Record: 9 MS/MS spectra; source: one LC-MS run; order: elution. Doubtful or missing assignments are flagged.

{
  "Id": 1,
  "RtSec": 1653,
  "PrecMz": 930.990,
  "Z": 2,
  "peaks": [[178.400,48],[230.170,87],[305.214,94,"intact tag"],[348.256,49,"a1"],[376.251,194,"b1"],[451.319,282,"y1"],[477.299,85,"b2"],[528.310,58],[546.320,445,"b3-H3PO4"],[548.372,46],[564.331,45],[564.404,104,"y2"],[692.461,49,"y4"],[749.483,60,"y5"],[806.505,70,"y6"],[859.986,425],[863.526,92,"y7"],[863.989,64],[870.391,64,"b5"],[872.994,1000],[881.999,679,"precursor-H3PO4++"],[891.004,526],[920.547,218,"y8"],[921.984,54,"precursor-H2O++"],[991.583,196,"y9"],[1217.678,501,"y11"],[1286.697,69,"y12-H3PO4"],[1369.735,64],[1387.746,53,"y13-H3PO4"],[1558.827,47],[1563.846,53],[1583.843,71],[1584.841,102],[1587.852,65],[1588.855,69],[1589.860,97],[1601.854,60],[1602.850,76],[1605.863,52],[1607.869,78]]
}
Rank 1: (+304.21)-ATS(+79.97)PEAGGGGGALK(+304.21) [0.99]
Mods: a TMTpro tag on the N-terminus, phosphorylation on S3 and a TMTpro tag on K14
Intensity explained: 52%
Organism: Homo sapiens
Neutral mass: 1859.965 Da

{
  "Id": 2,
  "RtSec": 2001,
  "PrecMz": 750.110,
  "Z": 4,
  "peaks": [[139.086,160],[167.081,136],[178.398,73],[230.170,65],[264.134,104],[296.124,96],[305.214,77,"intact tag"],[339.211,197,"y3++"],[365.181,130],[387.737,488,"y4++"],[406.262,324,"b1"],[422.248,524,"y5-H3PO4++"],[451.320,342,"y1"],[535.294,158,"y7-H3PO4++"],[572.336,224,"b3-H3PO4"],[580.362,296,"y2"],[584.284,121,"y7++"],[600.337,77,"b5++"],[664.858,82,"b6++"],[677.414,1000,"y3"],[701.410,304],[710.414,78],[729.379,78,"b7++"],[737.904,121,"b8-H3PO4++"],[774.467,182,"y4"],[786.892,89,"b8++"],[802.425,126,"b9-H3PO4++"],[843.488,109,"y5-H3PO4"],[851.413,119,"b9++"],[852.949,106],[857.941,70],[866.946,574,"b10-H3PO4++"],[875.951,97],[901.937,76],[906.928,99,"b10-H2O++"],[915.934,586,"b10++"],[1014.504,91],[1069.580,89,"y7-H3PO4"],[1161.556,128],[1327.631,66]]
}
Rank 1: (+304.21)-TPS(+79.97)PK(+304.21)EEDEEPES(+79.97)PPEK(+304.21) [0.98]
Mods: a TMTpro tag on the N-terminus, phosphorylation on S3, a TMTpro tag on K5, phosphorylation on S13 and a TMTpro tag on K17
Intensity explained: 77%
Organism: Homo sapiens
Neutral mass: 2996.411 Da

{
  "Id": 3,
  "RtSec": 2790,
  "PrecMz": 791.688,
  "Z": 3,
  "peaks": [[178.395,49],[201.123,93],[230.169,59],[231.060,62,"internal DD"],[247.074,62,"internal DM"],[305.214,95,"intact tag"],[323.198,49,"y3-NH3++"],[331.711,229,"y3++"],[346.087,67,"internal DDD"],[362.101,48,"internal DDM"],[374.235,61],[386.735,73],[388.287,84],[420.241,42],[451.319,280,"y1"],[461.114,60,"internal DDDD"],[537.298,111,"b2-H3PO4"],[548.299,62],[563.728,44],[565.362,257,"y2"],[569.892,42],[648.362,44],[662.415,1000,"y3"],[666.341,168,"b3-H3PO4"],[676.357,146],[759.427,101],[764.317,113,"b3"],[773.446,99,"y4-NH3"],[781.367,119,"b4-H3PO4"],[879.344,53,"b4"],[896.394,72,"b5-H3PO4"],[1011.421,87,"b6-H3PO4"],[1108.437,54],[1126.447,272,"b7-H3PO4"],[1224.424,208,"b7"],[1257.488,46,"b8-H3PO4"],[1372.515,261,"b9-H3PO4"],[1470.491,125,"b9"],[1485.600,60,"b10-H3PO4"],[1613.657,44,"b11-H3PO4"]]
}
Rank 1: (+304.21)-S(+79.97)YEDDDDMDLQPNK(+304.21) [0.99]
Mods: a TMTpro tag on the N-terminus, phosphorylation on S1 and a TMTpro tag on K14
Intensity explained: 81%
Organism: Homo sapiens
Neutral mass: 2372.042 Da

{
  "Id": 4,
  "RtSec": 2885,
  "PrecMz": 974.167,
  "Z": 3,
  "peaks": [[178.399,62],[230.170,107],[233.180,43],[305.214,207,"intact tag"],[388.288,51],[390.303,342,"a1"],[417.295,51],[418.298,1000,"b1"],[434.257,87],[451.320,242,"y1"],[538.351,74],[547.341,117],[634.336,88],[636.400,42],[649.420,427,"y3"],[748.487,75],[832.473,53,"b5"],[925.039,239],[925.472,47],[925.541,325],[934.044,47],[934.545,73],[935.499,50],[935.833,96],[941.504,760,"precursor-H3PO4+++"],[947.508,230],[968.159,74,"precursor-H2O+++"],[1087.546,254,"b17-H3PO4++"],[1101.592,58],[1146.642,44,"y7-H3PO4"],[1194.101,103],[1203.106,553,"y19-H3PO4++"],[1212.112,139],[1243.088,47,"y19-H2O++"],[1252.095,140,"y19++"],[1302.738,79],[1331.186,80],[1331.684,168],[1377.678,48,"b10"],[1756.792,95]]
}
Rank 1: (+304.21)-IPSTENSSQEISVEERT(+79.97)PTK(+304.21) [0.80]; else (+304.21)-IPSTENSSQEIS(+79.97)VEERTPTK(+304.21) [0.05]
Organism: Homo sapiens
Neutral mass: 2919.479 Da

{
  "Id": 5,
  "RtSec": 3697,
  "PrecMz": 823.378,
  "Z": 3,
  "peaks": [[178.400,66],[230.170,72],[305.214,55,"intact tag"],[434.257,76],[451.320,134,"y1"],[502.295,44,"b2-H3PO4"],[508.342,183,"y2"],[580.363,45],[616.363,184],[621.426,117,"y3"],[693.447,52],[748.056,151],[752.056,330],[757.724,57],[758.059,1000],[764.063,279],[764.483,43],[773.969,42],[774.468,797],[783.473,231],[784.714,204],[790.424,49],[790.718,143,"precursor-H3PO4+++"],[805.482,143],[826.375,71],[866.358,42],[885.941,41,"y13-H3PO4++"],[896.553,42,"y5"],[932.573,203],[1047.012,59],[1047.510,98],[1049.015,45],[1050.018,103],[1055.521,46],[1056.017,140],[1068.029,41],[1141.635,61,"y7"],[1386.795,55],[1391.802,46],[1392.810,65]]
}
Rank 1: (+304.21)-QS(+79.97)SS(+79.97)SRDDNMFQIGK(+304.21) [0.30]; else (+304.21)-QS(+79.97)SSS(+79.97)RDDNMFQIGK(+304.21) [0.30]; else (+304.21)-QS(+79.97)S(+79.97)SSRDDNMFQIGK(+304.21) [0.25]; else something else [0.15]
Organism: Homo sapiens
Neutral mass: 2467.112 Da

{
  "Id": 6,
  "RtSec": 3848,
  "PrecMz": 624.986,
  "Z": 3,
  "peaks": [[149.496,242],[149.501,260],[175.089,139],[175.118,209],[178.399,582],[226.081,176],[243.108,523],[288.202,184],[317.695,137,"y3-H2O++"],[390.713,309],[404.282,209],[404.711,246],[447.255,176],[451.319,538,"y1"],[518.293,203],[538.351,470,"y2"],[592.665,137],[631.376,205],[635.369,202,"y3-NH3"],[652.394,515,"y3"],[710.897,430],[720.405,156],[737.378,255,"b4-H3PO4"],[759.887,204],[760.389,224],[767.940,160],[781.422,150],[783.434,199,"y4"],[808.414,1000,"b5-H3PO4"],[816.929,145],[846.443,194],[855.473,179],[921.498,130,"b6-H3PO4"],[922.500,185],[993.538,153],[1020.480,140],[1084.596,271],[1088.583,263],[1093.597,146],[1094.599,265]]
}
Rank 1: (+304.21)-FTDS(+79.97)AIAMNSK(+304.21) [0.75]; else (+304.21)-FT(+79.97)DSAIAMNSK(+304.21) [0.20]
Organism: Homo sapiens
Neutral mass: 1871.936 Da

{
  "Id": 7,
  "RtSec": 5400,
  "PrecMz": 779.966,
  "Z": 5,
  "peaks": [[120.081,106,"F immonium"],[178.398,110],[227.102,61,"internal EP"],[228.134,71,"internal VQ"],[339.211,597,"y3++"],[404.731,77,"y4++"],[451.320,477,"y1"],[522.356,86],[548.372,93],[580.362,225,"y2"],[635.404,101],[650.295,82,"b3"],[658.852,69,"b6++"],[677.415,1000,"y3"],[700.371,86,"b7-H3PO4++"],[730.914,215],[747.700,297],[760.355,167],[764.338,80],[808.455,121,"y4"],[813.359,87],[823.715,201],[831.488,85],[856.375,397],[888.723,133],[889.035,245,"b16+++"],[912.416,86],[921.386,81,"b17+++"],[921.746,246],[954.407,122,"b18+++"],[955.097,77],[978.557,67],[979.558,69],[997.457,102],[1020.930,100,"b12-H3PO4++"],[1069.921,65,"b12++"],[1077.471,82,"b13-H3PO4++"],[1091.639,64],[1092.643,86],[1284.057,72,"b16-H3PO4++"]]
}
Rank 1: (+304.21)-DDDAYK(+304.21)T(+79.97)EDS(+79.97)DDIHFEPVVQMPEK(+304.21) [0.95]
Mods: a TMTpro tag on the N-terminus, a TMTpro tag on K6, phosphorylation on T7, phosphorylation on S10 and a TMTpro tag on K24
Intensity explained: 57%
Neutral mass: 3894.794 Da

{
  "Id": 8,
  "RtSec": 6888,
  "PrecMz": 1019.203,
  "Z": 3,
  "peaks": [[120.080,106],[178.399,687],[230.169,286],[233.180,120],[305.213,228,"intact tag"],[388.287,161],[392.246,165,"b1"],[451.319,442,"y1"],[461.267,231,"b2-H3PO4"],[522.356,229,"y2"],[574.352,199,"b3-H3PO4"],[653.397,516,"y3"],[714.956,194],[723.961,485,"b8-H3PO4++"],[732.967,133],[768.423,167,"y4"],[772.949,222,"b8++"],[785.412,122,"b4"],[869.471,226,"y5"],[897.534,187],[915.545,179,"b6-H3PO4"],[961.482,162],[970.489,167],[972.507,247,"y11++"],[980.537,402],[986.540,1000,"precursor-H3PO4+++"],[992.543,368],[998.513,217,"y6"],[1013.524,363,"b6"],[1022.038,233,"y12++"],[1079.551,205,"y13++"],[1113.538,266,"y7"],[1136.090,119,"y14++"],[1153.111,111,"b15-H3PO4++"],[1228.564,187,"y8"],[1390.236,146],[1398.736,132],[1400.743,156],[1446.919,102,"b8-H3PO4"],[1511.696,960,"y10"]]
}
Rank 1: (+304.21)-SS(+79.97)ILLDVK(+304.21)PWDDETDMAK(+304.21) [0.95]
Mods: a TMTpro tag on the N-terminus, phosphorylation on S2, a TMTpro tag on K8 and a TMTpro tag on K18
Intensity explained: 69%
Organism: Homo sapiens
Neutral mass: 3054.587 Da

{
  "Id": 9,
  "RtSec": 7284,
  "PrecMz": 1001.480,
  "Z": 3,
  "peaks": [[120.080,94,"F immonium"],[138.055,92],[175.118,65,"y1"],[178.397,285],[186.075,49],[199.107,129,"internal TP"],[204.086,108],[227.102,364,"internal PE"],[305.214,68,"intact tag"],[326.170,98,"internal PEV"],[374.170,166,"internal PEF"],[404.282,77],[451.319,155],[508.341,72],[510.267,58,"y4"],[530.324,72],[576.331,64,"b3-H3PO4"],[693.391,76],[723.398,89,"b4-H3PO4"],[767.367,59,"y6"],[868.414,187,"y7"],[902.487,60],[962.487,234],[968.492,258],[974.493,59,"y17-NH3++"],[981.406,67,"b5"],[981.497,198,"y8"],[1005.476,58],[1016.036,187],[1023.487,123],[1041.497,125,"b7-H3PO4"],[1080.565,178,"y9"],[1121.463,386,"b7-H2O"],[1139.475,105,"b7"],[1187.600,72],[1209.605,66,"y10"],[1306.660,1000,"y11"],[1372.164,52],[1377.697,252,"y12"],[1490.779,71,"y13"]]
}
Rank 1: (+304.21)-TS(+79.97)TFC(+57.02)GTPEFLAPEVLTQEAYTR [0.55]; else (+304.21)-TST(+79.97)FC(+57.02)GTPEFLAPEVLTQEAYTR [0.30]; else (+304.21)-T(+79.97)STFC(+57.02)GTPEFLAPEVLTQEAYTR [0.10]
Organism: Homo sapiens
Neutral mass: 3001.418 Da

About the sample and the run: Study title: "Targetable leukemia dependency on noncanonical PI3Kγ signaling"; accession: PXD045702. The sample was prepared from Homo sapiens. Conditions of this sample: extract: phosphopeptide enrichment (Fe-NTA). The protein sample was treated with trypsin for digestion. Data were collected with HCD fragmentation on Orbitrap Fusion Lumos.